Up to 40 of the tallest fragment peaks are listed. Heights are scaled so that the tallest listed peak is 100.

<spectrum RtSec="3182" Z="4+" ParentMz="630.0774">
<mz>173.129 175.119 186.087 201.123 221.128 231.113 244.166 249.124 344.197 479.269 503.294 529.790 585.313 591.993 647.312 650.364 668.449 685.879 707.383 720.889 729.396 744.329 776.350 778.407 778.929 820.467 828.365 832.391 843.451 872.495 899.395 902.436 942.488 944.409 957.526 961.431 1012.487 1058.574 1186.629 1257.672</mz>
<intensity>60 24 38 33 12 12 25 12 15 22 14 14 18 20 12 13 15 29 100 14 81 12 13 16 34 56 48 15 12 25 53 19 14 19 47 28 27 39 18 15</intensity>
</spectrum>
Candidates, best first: {"ANFDKANAEVSLAQTHLGFTNIR": "firm, 99%"}
Modifications: none
Explained intensity: 73%
Bond coverage: 15 of 22
Protein: Membrane fusion protein, multidrug efflux system (SAMN05192540_0977, A0A1H4KM39)
Assigned peaks:
- 175.119: y1 +R
- 503.294: y4 +TNI
- 650.364: y5 +F
- 707.383: y6 +G
- 820.467: y7 +L
- 957.526: y8 +H
- 479.269: y8^2
- 1058.574: y9 +T
- 529.790: y9^2
- 1186.629: y10 +Q
- 1257.672: y11 +A
- 685.879: y12^2 +L
- 729.396: y13^2 +S
- 778.929: y14^2 +V
- 843.451: y15^2 +E
- 186.087: b2 +AN
- 647.312: b6
- 832.391: b8 +NA
- 961.431: b9 +E
- 585.313: y10-17^2
- 720.889: y13-17^2
- 744.329: b7-17
- 944.409: b9-17
- 173.129: internal SL-28
- 201.123: internal SL
- 221.128: internal FT-28
- 231.113: internal FT-18
- 249.124: internal FT

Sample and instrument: The biological source of the sample is Maribacter sp. MAR_2009_72. Experimental condition: strain: MAR_2009_72 (DSM 29384); material: cells; medium: HaHa_100V with 0.3 g/L casamino acids; treatment: galactose; dose: 2 g/L; time: harvest at OD600 0.25. Proteins were digested with trypsin. MS/MS on Q Exactive HF, fragmentation by HCD.